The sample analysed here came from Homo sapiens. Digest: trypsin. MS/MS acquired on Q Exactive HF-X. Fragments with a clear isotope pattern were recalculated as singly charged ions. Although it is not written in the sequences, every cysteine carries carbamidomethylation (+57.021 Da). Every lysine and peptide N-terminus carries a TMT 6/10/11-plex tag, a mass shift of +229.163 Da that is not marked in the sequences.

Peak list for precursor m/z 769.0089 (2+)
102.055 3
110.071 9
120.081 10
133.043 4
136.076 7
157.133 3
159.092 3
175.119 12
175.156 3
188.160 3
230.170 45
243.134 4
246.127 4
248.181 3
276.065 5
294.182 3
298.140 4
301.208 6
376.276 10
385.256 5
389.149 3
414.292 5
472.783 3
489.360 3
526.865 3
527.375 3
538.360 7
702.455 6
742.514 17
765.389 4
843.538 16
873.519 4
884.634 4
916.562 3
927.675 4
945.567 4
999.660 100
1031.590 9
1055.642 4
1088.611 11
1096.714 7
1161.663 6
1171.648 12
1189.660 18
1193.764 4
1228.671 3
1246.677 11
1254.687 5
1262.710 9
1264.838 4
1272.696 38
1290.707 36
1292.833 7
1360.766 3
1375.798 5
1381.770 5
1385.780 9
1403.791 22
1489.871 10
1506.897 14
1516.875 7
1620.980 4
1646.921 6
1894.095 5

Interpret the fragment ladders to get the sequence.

The precursor ion (m/z 769.0089, charge 2+) has a neutral mass of 1536.003 Da.

Stepping through the b ions from the N-terminus, beginning from a proton (1.007):
b1 301.208: +300.201 = A with the terminal +229.16
b2 414.292: +113.084 = L/I
b3 527.375: +113.083 = L/I
b4 884.634: +357.259 = K(+229.16)
b5 999.660: +115.026 = D
b6 1096.714: +97.054 = P
b7 1193.764: +97.050 = P
b8 1292.833: +99.069 = V
From the last b ion to the whole peptide (MH+ - H2O): 226.17 = a mass that would fit L/I + L/I

Combined: ALLKDPPV{226.17}. These steps give only the mass of each gap. L = Leu or Ile.

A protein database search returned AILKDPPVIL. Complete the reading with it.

226.17 Da is IL, whose residues add up to 226.168.
The peptide's calculated mass is 1536.006 Da.

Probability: 0.99
What each peak is: 538.360 = y5+, 301.208 = b1+, 414.292 = b2+, 527.375 = b3+, 884.634 = b4+, 999.660 = b5+, 1096.714 = b6+, 1193.764 = b7+, 1292.833 = b8+, 1264.838 = a8+, 294.182 = PPV internal, 230.170 = whole tag